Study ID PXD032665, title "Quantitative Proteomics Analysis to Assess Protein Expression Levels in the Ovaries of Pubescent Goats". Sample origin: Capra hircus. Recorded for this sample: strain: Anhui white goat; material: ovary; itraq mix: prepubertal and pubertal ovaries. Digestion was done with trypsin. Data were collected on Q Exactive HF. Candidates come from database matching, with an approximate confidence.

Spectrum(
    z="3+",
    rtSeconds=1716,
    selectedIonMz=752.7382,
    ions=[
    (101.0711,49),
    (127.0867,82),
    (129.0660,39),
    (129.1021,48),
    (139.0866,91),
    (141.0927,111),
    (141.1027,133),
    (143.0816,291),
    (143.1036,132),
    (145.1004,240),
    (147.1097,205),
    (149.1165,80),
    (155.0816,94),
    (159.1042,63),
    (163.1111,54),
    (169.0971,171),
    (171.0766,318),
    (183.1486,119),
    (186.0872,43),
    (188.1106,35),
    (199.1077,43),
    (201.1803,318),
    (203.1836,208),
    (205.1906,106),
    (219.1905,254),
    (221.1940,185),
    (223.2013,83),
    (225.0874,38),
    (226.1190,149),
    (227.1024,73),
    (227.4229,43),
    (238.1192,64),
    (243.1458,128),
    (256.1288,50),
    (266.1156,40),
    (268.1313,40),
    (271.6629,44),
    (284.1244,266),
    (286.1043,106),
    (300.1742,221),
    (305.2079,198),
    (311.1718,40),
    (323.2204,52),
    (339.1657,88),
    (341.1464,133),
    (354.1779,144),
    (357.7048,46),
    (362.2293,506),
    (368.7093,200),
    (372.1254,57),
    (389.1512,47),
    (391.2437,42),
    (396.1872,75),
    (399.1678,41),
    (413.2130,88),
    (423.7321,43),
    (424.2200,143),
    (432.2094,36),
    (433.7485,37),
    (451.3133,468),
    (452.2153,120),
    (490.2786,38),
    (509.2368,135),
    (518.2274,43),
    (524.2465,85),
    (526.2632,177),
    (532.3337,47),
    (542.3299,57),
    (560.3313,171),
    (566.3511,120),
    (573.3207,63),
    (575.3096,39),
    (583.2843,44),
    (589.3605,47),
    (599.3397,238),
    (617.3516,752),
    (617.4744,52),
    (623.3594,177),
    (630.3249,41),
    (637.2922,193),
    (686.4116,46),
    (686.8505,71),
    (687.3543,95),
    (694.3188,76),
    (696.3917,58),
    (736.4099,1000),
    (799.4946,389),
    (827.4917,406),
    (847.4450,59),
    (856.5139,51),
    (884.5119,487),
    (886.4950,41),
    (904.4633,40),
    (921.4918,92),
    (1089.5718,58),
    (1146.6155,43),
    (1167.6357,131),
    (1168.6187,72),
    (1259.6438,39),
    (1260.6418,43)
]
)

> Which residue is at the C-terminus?
K (lysine).

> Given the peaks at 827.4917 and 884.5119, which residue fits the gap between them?
The spacing comes out at 57.0202. That corresponds to glycine (G), residue mass 57.0215.

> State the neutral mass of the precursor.
2255.193 Da, where the mass equals 3 times (m/z − 1.00728).

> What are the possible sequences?
[iTRAQ8plex]-GPTGPIGP[Oxidation]P[Oxidation]GPAGQP[Oxidation]GDK[iTRAQ8plex]
Confidence: fairly confident, 90%

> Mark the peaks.
immonium Q at 101.07, int(GP-CO) at 127.09, int(AG) at 129.07, int(PA-CO) at 141.10, int(GP[Oxidation]-CO) at 143.08, int(GP) at 155.08, int(PA) at 169.10, int(GP[Oxidation]) at 171.08, int(GQ) at 186.09, int(PT) at 199.11, int(GPA) at 226.12, int(P[Oxidation]P[Oxidation]) at 227.10, int(PTG-H2O) at 238.12, int(PTG) at 256.13, int(GP[Oxidation]P[Oxidation]) at 284.12, int(P[Oxidation]GD) at 286.10, int(P[Oxidation]GPA) at 339.17, int(GP[Oxidation]P[Oxidation]G) at 341.15, int(PAGQ) at 354.18, b1 at 362.23, y4²⁺ at 368.71, int(P[Oxidation]GPAG) at 396.19, y5-H2O²⁺ at 423.73, y5-NH3²⁺ at 424.22, y1 at 451.31, int(P[Oxidation]GPAGQ) at 524.25, a3 at 532.33, b3-H2O at 542.33, b3 at 560.33, y2 at 566.35, a4 at 589.36, b4-H2O at 599.34, b4 at 617.35, y3 at 623.36, y10²⁺ at 630.32, y11²⁺ at 686.85, y11²⁺+i at 687.35, b5-H2O at 696.39, y4 at 736.41, a6 at 799.49, b6 at 827.49, y5-NH3 at 847.45, a7 at 856.51, b7 at 884.51, y6-NH3 at 904.46, y6 at 921.49, y8 at 1089.57, y9 at 1146.62, b10 at 1167.64, y10 at 1259.64, y10+i at 1260.64

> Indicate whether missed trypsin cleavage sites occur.
No site was missed.

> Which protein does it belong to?
Collagen type III alpha 1 chain (A0A8C2PK95), residues 763 to 780; the same sequence is also encoded elsewhere (other genes: 1).

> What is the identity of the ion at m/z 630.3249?
mz=630.3249; ion=y10²⁺; description=the last 10 residues (PGPAGQPGDK), charge 2+